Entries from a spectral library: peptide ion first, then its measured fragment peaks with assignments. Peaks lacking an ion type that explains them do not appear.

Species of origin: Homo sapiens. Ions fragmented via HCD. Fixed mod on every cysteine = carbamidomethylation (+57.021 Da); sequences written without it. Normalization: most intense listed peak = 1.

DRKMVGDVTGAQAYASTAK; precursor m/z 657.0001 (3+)
[802.388, 1.000] b7
[711.368, 0.740] y7
[129.103, 0.616] y1-H2O
[200.140, 0.603] y2-H2O
[477.268, 0.553] y5
[640.331, 0.540] y6
[406.231, 0.492] y4
[967.488, 0.426] y10
[136.076, 0.401] Imm-Y
[101.071, 0.359] Imm-Q
[687.361, 0.356] b6
[401.698, 0.345] b7++
[173.056, 0.329] int(GD)
[822.404, 0.299] y8-NH3
[147.113, 0.284] y1
[159.077, 0.268] int(TG)
[839.431, 0.244] y8
[218.150, 0.229] y2
[1068.537, 0.229] y11
[235.108, 0.204] int(AY)
[319.198, 0.202] y3
[129.066, 0.194] int(GA)
[200.103, 0.194] int(AQ)
[344.184, 0.180] b6++
[531.271, 0.176] b4
[230.114, 0.176] int(TGA)
[201.124, 0.162] y2-NH3
Probability correct: 99%